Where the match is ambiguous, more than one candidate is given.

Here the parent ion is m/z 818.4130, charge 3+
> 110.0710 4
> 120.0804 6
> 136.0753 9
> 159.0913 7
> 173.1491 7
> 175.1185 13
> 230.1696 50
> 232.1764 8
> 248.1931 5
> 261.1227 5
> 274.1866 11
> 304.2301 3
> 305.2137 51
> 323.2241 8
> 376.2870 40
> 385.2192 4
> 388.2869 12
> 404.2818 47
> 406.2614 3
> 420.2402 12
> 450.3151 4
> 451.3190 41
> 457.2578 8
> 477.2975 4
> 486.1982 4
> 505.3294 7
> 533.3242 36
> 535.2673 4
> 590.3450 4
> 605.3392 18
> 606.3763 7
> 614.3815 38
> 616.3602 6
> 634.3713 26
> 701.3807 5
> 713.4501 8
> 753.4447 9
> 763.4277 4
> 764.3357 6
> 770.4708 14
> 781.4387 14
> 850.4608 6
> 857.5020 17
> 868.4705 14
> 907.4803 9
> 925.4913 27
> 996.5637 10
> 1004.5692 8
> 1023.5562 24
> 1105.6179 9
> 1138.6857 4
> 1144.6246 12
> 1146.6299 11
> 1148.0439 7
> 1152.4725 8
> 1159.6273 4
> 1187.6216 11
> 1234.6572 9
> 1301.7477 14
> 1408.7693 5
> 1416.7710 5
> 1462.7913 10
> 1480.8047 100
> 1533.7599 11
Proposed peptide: [+304.2071]-N[+0.9840]DNDSWDYTK[+304.2071]PYLGR
ID confidence: 90%
Mods: a TMTpro tag on the N-terminus, deamidation on N1 and a TMTpro tag on K10
Chemical formula: C97[13C]14H163N23[15N]4O35
Precursor error: +0.6 ppm
Backbone bonds with an ion: 8 of 14
Source protein: Heterogeneous nuclear ribonucleoprotein L-like (Hnrnpll, Q921F4)
Position in protein: 301-315
Observed mass: 2452.217 Da
Residues whose order the peaks leave open: N3-D4, S5-W6, T9-K10, P11-G14
Matched peaks:
- imm. Y, 136.0753
- imm. W, 159.0913
- y1, 175.1185
- tag ion, 305.2137
- b1, 420.2402
- b2, 535.2673
- y5, 605.3392
- b4, 764.3357
- y7, 1138.6857
- b7, 1152.4725
- y8, 1301.7477
- y9, 1416.7710

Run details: The material is from Mus musculus. Recorded for this sample: material: chondrocytes; extract: total protein (unenriched); fraction: 11. Proteolytic enzyme: trypsin. These spectra were measured on Orbitrap Fusion Lumos.